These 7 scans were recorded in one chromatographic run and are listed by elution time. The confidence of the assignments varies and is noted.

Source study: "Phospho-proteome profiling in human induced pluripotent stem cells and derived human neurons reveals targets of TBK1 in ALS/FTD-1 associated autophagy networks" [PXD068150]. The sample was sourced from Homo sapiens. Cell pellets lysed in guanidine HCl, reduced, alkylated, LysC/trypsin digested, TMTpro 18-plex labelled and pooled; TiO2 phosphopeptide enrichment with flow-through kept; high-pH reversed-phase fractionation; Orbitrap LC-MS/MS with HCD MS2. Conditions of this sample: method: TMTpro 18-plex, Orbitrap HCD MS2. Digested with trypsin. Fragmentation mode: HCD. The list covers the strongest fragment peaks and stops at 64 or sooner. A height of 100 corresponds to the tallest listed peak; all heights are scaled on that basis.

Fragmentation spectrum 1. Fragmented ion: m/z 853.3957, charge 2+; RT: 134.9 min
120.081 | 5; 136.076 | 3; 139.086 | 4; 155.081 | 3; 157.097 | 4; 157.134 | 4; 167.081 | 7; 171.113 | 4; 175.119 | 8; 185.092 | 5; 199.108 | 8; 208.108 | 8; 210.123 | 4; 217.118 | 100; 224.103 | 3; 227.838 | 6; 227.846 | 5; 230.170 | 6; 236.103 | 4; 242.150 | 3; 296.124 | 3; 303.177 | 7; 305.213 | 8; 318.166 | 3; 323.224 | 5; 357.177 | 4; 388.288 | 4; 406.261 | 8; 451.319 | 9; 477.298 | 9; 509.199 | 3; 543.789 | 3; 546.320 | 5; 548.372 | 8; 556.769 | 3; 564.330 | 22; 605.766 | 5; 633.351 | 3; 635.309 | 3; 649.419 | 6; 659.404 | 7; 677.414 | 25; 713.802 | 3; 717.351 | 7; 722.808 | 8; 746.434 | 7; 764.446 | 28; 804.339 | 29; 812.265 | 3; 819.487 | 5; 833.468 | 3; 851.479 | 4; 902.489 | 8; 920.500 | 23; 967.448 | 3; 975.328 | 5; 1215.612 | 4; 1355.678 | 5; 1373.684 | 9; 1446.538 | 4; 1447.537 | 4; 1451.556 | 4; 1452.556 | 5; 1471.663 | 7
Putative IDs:
* [+304.2071]-TASISSS[+79.9663]PSEGTPT - 95%
Specificity: one end was not made by the enzyme | Residues the ladder does not order: S7-G11, P13-T14
Ions assigned: y2 (217.118) | y3 (318.166) | b1 (406.261) | b2 (477.298) | b3 (564.330) | b4 (677.414) | b5 (764.446) | b6 (851.479) | y2-H2O (199.108) | y4-H2O (357.177) | b3-H2O (546.320) | b4-H2O (659.404) | b5-H2O (746.434) | b6-H2O (833.468) | b7-H3PO4 (920.500) | b12-H2O (1471.663) | a4 (649.419) | internal-PS-CO (157.097) | internal-PS-H2O (167.081) | internal-PS (185.092) | tag ion (305.213)

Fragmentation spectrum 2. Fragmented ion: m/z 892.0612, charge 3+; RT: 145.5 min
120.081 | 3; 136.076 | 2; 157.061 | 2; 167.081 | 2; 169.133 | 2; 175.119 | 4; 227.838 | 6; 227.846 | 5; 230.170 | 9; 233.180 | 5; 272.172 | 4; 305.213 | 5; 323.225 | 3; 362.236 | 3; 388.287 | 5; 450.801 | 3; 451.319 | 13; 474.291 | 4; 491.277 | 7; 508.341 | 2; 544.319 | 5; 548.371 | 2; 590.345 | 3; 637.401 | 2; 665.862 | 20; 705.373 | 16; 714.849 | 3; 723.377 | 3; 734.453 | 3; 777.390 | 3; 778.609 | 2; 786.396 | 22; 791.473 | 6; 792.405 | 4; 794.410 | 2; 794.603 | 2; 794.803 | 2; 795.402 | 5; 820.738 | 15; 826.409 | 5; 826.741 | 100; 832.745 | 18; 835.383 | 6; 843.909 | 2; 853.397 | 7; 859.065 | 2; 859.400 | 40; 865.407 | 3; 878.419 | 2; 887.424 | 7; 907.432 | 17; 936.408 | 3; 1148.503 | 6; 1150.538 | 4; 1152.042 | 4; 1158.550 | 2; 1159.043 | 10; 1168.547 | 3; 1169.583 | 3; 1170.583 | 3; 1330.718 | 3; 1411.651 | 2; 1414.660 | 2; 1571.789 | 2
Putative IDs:
* [+304.2071]-GEVDS[+79.9663]N[+0.9840]GSDGGEAS[+79.9663]RGPWK[+304.2071] - 90%
Residues the ladder does not order: S5-D9, G10-S14
Ions assigned: y1 (451.319) | y2 (637.401) | y3 (734.453) | y4 (791.473) | y5(2+) (474.291) | y10(2+) (714.849) | b1 (362.236) | b2 (491.277) | b3 (590.345) | b4 (705.373) | y7-H3PO4(2+) (544.319) | y10-H3PO4 (1330.718) | y10-H3PO4(2+) (665.862) | y11-H3PO4(2+) (723.377) | y13-H3PO4(2+) (795.402) | y13-H2O(2+) (835.383) | y15-H3PO4(2+) (936.408) | b9-H3PO4 (1148.503) | precursor-H3PO4(3+) (859.400) | tag ion (305.213)

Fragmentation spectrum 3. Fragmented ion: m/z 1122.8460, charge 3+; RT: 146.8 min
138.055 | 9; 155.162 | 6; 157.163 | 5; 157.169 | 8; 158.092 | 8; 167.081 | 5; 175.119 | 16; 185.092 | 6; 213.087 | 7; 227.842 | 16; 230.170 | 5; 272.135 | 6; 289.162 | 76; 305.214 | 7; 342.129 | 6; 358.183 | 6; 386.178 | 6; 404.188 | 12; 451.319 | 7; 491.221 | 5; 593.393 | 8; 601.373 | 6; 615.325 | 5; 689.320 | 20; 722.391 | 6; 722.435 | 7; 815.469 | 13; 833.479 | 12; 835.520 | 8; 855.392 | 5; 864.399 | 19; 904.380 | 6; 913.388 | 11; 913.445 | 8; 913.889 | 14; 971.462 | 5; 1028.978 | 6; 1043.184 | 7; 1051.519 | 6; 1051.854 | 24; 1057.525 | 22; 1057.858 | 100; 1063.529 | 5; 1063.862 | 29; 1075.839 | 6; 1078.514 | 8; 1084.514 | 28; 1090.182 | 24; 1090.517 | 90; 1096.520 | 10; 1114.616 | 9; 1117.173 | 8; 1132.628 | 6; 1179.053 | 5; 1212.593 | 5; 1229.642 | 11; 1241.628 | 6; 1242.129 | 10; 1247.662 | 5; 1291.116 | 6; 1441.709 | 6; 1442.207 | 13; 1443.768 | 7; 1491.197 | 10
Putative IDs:
* [+304.2071]-ARS[+79.9663]VDALDDLT[+79.9663]PPSTAESGSRSPTSN[+0.9840]GGR - 90%
Residues the ladder does not order: A1-D5, A6-D8, D9-S22, P23-T24
Ions assigned: y1 (175.119) | y3 (289.162) | y4 (404.188) | y5 (491.221) | y7 (689.320) | b5 (913.445) | b8 (1212.593) | y1-NH3 (158.092) | y3-NH3 (272.135) | y4-H2O (386.178) | y18-H2O(2+) (864.399) | y20-H3PO4(2+) (971.462) | b3-H3PO4 (601.373) | b5-H3PO4 (815.469) | b8-H3PO4 (1114.616) | b9-H3PO4 (1229.642) | b9-H3PO4(2+) (615.325) | b16-H2O(2+) (1028.978) | precursor-H3PO4(3+) (1090.182) | precursor-NH3(3+) (1117.173) | tag ion (305.214)

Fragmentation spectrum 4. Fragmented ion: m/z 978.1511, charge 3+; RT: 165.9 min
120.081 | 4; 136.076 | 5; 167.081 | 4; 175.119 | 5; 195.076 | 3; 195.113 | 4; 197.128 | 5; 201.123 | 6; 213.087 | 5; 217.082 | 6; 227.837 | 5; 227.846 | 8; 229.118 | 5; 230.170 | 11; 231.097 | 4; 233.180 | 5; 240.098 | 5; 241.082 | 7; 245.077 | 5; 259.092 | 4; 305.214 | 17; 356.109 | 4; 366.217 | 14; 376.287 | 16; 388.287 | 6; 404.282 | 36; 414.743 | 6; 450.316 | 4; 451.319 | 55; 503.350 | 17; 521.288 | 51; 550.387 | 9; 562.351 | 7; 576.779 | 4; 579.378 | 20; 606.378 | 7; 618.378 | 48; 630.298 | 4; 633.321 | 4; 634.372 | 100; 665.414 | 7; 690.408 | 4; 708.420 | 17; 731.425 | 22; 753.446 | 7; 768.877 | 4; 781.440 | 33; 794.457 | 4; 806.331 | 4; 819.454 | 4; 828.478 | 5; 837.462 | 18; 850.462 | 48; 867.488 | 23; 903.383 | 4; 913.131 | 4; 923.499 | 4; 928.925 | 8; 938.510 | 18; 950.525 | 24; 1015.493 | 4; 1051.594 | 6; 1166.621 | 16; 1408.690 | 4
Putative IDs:
* [+304.2071]-TDLPPPS[+79.9663]SESEQIDLTEEQK[+304.2071] at M+1 - 55%
* [+304.2071]-TDLPPPSS[+79.9663]ESEQIDLTEEQK[+304.2071] at M+1 - 30%
* [+304.2071]-TDLPPPSSES[+79.9663]EQIDLTEEQK[+304.2071] at M+1 - 15%
Ions assigned (best match): y1 (451.319) | y2 (579.378) | y3 (708.420) | y4 (837.462) | y5 (938.510) | y6 (1051.594) | y7 (1166.621) | b2 (521.288) | b3 (634.372) | b4 (731.425) | b5 (828.478) | y2-NH3 (562.351) | y3-H2O (690.408) | y4-H2O (819.454) | a3 (606.378) | internal-PP (195.113) | internal-DL-CO (201.123) | internal-TE-H2O (213.087) | internal-SE (217.082) | internal-DL (229.118) | internal-TE (231.097) | internal-EE-H2O (241.082) | internal-EE (259.092) | tag ion (305.214)

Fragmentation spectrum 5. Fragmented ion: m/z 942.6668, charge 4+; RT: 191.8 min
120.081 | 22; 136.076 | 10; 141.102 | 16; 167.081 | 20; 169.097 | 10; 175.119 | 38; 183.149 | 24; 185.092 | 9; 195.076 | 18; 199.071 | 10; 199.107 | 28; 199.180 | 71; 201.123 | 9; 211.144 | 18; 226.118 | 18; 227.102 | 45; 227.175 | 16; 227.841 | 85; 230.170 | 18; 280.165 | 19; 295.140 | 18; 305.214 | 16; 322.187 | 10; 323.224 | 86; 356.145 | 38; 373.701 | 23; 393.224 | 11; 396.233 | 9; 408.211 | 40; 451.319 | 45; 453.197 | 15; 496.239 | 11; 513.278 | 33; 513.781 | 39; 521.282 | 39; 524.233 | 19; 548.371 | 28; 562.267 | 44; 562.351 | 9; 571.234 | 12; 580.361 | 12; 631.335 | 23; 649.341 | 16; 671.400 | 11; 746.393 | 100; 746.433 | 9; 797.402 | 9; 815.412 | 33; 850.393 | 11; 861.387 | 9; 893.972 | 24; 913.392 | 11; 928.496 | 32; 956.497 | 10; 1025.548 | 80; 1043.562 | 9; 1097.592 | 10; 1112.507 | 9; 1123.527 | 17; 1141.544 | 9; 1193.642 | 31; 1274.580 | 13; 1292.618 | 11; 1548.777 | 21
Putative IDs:
* [+304.2071]-LLGS[+79.9663]SEDLS[+79.9663]SDSESHLPEEPAPLS[+79.9663]PQQAFR - 15%
* [+304.2071]-LLGS[+79.9663]S[+79.9663]EDLSSDSESHLPEEPAPLS[+79.9663]PQQAFR - 10%
* [+304.2071]-LLGS[+79.9663]SEDLSSDSES[+79.9663]HLPEEPAPLS[+79.9663]PQQAFR - 10%
* [+304.2071]-LLGS[+79.9663]SEDLSSDS[+79.9663]ESHLPEEPAPLS[+79.9663]PQQAFR - 10%
Ions assigned (best match): y1 (175.119) | y2 (322.187) | y3 (393.224) | y4 (521.282) | y5 (649.341) | y6 (746.393) | y6(2+) (373.701) | y7 (913.392) | y9 (1123.527) | y9(2+) (562.267) | y7-H3PO4 (815.412) | y7-H3PO4(2+) (408.211) | y8-H3PO4 (928.496) | y9-H3PO4 (1025.548) | y9-H3PO4(2+) (513.278) | y11-H3PO4 (1193.642) | y11-NH3 (1274.580) | y14-H3PO4 (1548.777) | internal-PEE (356.145) | internal-PEEP (453.197) | internal-PEEPA (524.233) | immonium F (120.081) | tag ion (305.214) | y9-H3PO4(2+)+i (513.781)

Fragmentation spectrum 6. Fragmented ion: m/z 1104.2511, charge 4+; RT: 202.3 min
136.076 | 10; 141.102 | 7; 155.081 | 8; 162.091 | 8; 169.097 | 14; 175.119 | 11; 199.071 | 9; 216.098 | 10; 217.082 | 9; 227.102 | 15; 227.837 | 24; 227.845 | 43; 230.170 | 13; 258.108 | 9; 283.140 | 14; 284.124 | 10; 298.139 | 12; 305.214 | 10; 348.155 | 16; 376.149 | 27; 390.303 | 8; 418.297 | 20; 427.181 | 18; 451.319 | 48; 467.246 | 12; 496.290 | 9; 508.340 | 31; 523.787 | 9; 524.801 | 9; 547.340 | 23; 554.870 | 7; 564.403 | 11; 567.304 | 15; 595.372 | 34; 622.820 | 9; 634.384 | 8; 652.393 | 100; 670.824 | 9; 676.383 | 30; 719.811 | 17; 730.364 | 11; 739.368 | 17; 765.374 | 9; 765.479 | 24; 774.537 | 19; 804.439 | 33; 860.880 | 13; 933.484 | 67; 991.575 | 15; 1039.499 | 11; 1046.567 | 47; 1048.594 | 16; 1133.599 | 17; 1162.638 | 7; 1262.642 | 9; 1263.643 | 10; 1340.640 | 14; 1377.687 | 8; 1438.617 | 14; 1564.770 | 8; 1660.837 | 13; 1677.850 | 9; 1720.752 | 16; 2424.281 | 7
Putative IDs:
* [+304.2071]-IEEQELSENTSLPAEEAN[+0.9840]GS[+79.9663]LS[+79.9663]EEEANGPELGSGK[+304.2071] - 85%
Residues the ladder does not order: N9-S11, P13-A26, P29-E30
Ions assigned: y1 (451.319) | y2 (508.340) | y3 (595.372) | y4 (652.393) | y5 (765.479) | y7 (991.575) | y7(2+) (496.290) | y8 (1048.594) | y8(2+) (524.801) | y9 (1162.638) | b1 (418.297) | b2 (547.340) | b3 (676.383) | b4 (804.439) | b5 (933.484) | b6 (1046.567) | b7 (1133.599) | b8 (1262.642) | b11 (1564.770) | b12 (1677.850) | y4-H2O (634.384) | a1 (390.303) | internal-PA-CO (141.102) | internal-GP (155.081) | internal-PA (169.097) | internal-SE-H2O (199.071) | internal-NT (216.098) | internal-SE (217.082) | internal-PE (227.102) | internal-EQ (258.108) | internal-GPE (284.124) | internal-PAE (298.139) | internal-PAEE (427.181) | tag ion (305.214) | b8+i (1263.643)

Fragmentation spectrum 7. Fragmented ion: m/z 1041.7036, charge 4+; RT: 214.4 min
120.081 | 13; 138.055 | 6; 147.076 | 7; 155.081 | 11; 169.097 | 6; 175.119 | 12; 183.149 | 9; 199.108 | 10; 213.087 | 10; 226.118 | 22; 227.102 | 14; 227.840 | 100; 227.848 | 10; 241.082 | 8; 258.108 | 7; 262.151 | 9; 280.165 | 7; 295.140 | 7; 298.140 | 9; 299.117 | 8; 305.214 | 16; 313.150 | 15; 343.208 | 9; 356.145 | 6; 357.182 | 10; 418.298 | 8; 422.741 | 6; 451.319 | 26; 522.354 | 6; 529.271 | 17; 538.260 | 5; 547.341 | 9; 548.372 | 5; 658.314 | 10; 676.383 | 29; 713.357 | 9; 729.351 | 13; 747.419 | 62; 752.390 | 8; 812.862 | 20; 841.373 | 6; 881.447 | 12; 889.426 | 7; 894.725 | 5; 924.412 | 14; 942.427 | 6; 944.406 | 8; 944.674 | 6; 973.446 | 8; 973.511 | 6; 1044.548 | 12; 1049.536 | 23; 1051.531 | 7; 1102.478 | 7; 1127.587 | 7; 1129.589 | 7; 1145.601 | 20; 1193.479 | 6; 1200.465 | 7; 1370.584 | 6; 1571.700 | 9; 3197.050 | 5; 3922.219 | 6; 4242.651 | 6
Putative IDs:
* [+304.2071]-IEEAPEATPQPS[+79.9663]QPGPSS[+79.9663]PISLSAEEENAEGEVS[+79.9663]R - 20%
* [+304.2071]-IEEAPEATPQPSQPGPSS[+79.9663]PISLS[+79.9663]AEEENAEGEVS[+79.9663]R - 10%
* [+304.2071]-IEEAPEATPQPSQPGPSS[+79.9663]PIS[+79.9663]LSAEEENAEGEVS[+79.9663]R - 10%
* [+304.2071]-IEEAPEATPQPSQPGPS[+79.9663]S[+79.9663]PISLSAEEENAEGEVS[+79.9663]R - 10%
Ions assigned (best match): y1 (175.119) | b1 (418.298) | b2 (547.341) | b3 (676.383) | b4 (747.419) | b6 (973.511) | b7 (1044.548) | b8 (1145.601) | y3-H3PO4 (343.208) | y5-H3PO4 (529.271) | y6-H3PO4 (658.314) | y7-H3PO4 (729.351) | b8-H2O (1127.587) | internal-AEG (258.108) | internal-EAP (298.140) | tag ion (305.214)